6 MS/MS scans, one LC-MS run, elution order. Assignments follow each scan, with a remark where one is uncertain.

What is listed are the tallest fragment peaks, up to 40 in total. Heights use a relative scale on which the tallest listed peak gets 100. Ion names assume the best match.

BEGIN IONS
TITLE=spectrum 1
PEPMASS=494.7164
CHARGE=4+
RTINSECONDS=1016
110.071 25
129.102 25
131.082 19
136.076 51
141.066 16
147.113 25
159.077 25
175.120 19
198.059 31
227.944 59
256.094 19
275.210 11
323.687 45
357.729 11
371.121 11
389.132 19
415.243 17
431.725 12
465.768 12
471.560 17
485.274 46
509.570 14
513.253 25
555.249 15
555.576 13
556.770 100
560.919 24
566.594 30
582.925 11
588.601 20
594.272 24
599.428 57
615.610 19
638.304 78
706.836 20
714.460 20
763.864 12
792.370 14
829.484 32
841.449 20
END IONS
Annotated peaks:
y9^2: 556.77
y10^2: 638.30
immonium Y: 136.08
y5^2: 323.69
y14^3: 566.59
immonium H: 110.07
y8^2: 513.25
y11^2: 706.84
y1: 175.12
y11^3: 471.56
y13^2: 792.37
y12^3: 509.57
y7^2: 431.73
y12^2: 763.86
Peptide candidates:
1. M(+15.99)MNGNHYSYSESRVER: 60%
2. MM(+15.99)NGNHYSYSESRVER: 40%
The fragments leave the site open.
Neutral mass: 1974.836 Da

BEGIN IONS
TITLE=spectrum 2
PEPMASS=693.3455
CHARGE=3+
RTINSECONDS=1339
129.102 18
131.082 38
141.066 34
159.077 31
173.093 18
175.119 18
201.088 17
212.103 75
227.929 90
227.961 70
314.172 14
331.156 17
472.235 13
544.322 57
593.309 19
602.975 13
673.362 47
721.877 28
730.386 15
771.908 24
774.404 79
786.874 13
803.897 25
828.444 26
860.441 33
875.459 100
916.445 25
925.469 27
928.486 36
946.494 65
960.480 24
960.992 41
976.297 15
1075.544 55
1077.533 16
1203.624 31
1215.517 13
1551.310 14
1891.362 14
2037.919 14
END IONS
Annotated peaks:
y7: 875.46
y6: 774.40
b3-18: 212.10
y8: 946.49
y4: 544.32
y9: 1075.54
y5: 673.36
a2: 131.08
y8-18: 928.49
b2-18: 141.07
y14^2: 860.44
b2: 159.08
y10: 1203.62
y12-17^2: 721.88
y14-64^2: 828.44
y15-17^2: 916.45
y13^2: 803.90
y16^2: 960.48
y10-18^2: 593.31
int(TA): 173.09
y1: 175.12
int(AE): 201.09
y12^2: 730.39
int(AEL): 314.17
b5: 472.24
Peptide candidates:
1. GTAELM(+15.99)QQKEATTEQQLR: 99%
Modified residues: oxidation on M6
Error: +1.8 ppm
Cleavages seen: 12 of 17
Neutral mass: 2077.015 Da

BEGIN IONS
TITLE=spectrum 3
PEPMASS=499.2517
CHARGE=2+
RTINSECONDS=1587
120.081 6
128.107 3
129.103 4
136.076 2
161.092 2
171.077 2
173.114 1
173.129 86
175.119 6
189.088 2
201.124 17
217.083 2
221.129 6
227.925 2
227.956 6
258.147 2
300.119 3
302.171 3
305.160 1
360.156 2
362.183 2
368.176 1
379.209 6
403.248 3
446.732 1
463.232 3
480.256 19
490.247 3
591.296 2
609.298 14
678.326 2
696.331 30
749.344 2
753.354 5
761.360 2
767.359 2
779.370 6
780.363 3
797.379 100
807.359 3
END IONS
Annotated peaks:
y7: 797.38
a2: 173.13
y6: 696.33
y4: 480.26
b2: 201.12
y5: 609.30
y7-18: 779.37
immonium F: 120.08
y1: 175.12
y3: 379.21
prec-18^2: 490.25
y4-17: 463.23
b3: 302.17
y3-17: 362.18
int(TS-28): 161.09
int(TS): 189.09
y6-18: 678.33
int(TS-18): 171.08
int(SE): 217.08
y2-17: 305.16
y8-18^2: 446.73
Peptide candidates:
1. SITSETGFR: 99%
Modified residues: none
Error: +1.2 ppm
Cleavages seen: 6 of 8
Neutral mass: 996.489 Da

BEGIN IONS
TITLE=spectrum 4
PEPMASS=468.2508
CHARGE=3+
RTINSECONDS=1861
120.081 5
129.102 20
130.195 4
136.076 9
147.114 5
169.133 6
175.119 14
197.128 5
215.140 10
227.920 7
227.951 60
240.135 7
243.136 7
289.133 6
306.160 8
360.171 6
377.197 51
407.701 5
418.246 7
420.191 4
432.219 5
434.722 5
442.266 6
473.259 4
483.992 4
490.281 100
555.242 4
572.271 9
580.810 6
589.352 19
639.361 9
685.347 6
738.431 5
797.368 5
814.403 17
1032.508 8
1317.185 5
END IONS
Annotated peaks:
y4: 490.28
y3: 377.20
y5: 589.35
b7: 814.40
y1: 175.12
a2: 215.14
y9: 1032.51
y2: 306.16
b2: 243.14
y3-17: 360.17
y2-17: 289.13
b4: 442.27
y10^2: 580.81
b6: 685.35
b7^2: 407.70
b7-17: 797.37
y4-17: 473.26
Peptide candidates:
1. LEKAENEVLAMR: 99%
Modified residues: none
Error: +1.4 ppm
Cleavages seen: 9 of 11
Neutral mass: 1401.731 Da

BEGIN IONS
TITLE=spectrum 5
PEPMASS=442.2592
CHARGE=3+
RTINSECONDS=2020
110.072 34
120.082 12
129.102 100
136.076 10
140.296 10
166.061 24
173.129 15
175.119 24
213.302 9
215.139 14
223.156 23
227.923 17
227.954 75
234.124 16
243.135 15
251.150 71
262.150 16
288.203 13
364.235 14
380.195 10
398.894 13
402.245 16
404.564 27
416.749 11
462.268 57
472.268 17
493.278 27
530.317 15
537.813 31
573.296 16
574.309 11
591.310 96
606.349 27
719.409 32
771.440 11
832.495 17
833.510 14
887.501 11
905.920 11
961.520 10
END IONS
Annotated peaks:
y5: 591.31
b2: 251.15
y4: 462.27
immonium H: 110.07
y6: 719.41
y9^2: 537.81
y10^3: 404.56
b4: 493.28
y1: 175.12
a2: 223.16
y7: 832.50
y8-18^2: 472.27
y2: 262.15
y5-18: 573.30
int(LE): 243.14
b3: 364.24
int(LE-28): 215.14
y7^2: 416.75
int(HLE): 380.20
y8: 961.52
Peptide candidates:
1. LHLELKESLSR: 99%
Modified residues: none
Error: +3.6 ppm
Cleavages seen: 9 of 10
Neutral mass: 1323.756 Da

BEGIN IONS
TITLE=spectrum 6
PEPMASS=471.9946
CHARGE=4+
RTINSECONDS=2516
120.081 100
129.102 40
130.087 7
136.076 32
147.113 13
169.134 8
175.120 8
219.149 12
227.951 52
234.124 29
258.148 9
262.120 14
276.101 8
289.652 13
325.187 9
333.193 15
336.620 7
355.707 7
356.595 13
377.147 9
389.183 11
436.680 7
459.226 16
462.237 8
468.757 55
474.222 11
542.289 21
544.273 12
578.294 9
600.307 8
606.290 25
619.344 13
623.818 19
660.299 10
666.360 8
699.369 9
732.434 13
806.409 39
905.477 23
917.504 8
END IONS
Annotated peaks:
immonium F: 120.08
y1-18: 129.10
y6: 806.41
b5: 606.29
y7: 905.48
b4: 459.23
y2: 333.19
y1: 147.11
int(SEKE): 474.22
a5: 578.29
int(NDF): 377.15
y3: 462.24
y1-17: 130.09
Peptide candidates:
1. TKNDFINFVSEKEWK: 99%
Modified residues: none
Error: +4.0 ppm
Cleavages seen: 7 of 14
Neutral mass: 1883.949 Da

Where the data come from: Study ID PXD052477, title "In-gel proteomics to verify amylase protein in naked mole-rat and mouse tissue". The study's record names Mus musculus and Heterocephalus glaber. The sample: extract: in-gel tryptic digest. Proteolytic enzyme: trypsin. The instrument in this experiment was Orbitrap Exploris 480; ions were fragmented by HCD.